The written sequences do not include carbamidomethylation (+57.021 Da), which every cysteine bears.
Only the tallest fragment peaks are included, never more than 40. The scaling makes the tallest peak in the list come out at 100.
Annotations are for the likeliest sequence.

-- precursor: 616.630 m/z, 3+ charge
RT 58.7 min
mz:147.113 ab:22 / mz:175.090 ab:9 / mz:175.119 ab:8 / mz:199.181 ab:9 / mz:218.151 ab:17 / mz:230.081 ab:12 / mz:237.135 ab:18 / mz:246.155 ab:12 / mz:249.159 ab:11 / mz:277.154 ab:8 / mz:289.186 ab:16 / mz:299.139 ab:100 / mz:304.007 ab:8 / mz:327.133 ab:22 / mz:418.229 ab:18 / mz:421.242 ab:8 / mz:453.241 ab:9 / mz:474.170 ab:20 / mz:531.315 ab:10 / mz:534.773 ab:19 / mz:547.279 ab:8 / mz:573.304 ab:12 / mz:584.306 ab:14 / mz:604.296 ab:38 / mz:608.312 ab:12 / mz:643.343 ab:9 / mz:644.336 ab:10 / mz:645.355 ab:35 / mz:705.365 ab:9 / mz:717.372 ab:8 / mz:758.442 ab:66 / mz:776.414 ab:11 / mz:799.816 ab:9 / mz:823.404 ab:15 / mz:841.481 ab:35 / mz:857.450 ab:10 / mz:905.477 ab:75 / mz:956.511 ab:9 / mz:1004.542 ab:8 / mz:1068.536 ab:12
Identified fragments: 175.119 -> y1 +R; 246.155 -> y2 +A; 547.279 -> y5 +VSD; 643.343 -> y12^2+; 823.404 -> y15^2+ +DNM; 1068.536 -> y10-17; 534.773 -> y10-17^2+; 584.306 -> y11-17^2+; 175.090 -> a2
Candidate: AMDNMTVRVPDAVSDAR (probable)
Mods: none
Bond coverage: 5 of 16
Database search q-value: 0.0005
Measured neutral mass: 1846.868 Da
Order not fixed by the main ion series: A1-M2, D3-M5, T6-A12, V13-D15
Another precursor seems to contribute: YYM(+15.99)LNIEAAK [z=2] - 147.113 -> y1; 218.151 -> y2; 289.186 -> y3; 327.133 -> b2; 418.229 -> y4; 474.170 -> b3; 531.315 -> y5; 645.355 -> y6; 758.442 -> y7; 905.477 -> y8

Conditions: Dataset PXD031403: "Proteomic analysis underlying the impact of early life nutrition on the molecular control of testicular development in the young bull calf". Sample origin: Bos taurus. Experimental condition: material: testes parenchyma. Proteolytic enzyme: trypsin. Spectra were recorded on Q Exactive using HCD fragmentation.